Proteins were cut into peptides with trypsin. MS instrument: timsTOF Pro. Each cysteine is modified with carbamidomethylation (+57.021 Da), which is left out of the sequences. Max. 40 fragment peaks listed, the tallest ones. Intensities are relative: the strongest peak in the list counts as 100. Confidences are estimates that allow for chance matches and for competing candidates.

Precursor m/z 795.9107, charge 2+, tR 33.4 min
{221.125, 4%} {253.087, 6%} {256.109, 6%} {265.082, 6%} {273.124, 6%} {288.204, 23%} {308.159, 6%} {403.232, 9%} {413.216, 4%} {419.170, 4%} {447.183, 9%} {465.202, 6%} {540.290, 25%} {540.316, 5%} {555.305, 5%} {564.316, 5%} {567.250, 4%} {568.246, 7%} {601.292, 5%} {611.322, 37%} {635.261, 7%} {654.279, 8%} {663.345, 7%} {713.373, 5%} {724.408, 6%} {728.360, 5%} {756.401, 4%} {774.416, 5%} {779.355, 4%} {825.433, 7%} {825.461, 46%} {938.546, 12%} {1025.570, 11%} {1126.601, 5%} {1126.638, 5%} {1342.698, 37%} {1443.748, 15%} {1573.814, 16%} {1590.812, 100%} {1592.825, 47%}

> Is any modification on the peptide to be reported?
The answer is no.

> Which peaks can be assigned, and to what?
mz,ion
288.204,y2 +LR
403.232,y3 +D
540.290,y4 +H
611.322,y5 +A
724.408,y6 +L
825.461,y7 +T
938.546,y8 +L
1025.570,y9 +S
1126.638,y10 +T
1342.698,y12 +SE
1443.748,y13 +T
465.202,b4
555.305,y10-NH3++
663.345,y12-NH3++
713.373,y13-H2O++
447.183,b4-H2O
635.261,b6-H2O
308.159,a3
1590.812,prec

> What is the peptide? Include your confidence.
FTSETSLTLAHDLR
Probability correct: 0.99
Runners-up: none found

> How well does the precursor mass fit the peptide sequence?
theoretical_mz=795.9097; error=+1.2 ppm.

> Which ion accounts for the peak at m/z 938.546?
m/z 938.546: y8, the last 8 residues (LTLAHDLR), charge 1+.